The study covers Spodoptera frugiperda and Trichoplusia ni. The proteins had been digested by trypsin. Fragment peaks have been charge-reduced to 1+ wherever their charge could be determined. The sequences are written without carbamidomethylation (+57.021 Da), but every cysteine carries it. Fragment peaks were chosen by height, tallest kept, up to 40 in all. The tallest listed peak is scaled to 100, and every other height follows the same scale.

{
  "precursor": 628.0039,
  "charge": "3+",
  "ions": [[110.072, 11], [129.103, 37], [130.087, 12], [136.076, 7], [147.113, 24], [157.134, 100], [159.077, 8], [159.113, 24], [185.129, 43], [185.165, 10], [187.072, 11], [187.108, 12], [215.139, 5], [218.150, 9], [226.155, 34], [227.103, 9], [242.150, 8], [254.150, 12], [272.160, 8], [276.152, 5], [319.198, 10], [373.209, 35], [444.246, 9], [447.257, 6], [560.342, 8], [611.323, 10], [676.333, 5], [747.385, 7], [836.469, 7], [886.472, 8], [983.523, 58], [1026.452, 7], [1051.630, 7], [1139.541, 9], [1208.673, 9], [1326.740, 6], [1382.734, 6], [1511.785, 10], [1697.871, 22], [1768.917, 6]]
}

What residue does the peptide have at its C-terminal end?
It is lysine (K).

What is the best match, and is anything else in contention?
LASVESSPKPPLTMAPEK
Match confidence: 99%

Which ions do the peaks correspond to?
a2 (157.134), y9 (983.523), b2 (185.129), y1-H2O (129.103), y3 (373.209), PK internal (226.155), y1 (147.113), y16 (1697.871), b3-H2O (254.150), y1-NH3 (130.087), y3++ (187.108), y14 (1511.785), PPLTMA internal (611.323), y4 (444.246), PE internal (227.103), y11 (1208.673), b3 (272.160), AS internal (159.077), y8 (886.472), y14-H2O++ (747.385), y17 (1768.917), y13 (1382.734), LT internal (215.139), y6 (676.333), y2 (276.152)

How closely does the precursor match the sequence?
A theoretical m/z of 628.0045 puts the error at -1.0 ppm.

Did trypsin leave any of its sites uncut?
No missed cleavages.

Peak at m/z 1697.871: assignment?
It is y16 at m/z 1697.871: the last 16 residues (SVESSPKPPLTMAPEK), charge 1+.

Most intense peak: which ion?
m/z 157.134 is assigned as a2, that is, the first 2 residues (LA), charge 1+, minus CO.